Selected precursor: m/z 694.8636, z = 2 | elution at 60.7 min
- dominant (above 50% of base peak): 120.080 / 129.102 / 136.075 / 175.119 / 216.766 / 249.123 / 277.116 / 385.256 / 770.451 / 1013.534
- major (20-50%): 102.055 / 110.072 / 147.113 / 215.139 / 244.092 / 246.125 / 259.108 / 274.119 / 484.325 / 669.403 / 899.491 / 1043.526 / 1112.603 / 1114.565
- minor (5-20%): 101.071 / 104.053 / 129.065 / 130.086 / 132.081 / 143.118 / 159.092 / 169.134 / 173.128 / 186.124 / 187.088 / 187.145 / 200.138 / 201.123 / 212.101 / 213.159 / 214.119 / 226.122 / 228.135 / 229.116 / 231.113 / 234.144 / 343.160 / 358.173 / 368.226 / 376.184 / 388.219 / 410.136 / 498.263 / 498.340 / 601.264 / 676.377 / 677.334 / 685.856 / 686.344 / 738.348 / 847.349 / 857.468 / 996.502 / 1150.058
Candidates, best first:
  EFVNETGNLPLR [99%]
Explained intensity: 55%; Bonds covered: 8 of 11; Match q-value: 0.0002
Annotation: {"102.055": "a1", "120.080": "immonium F", "175.119": "y1", "186.124": "internal VN-CO", "200.138": "internal NL-CO", "214.119": "internal VN", "228.135": "internal NL", "244.092": "internal NE", "249.123": "a2", "259.108": "b2-H2O", "277.116": "b2", "343.160": "internal VNE", "358.173": "b3-H2O", "368.226": "y3-NH3", "376.184": "b3", "385.256": "y3", "498.263": "y9-H2O++", "498.340": "y4", "601.264": "b5-H2O", "669.403": "y6", "685.856": "precursor-H2O++", "686.344": "precursor-NH3++", "770.451": "y7", "899.491": "y8", "996.502": "y9-NH3", "1013.534": "y9", "1112.603": "y10"}

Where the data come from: Proteins were subjected to digestion with trypsin. Which instrument and fragmentation? Q Exactive HF-X and HCD.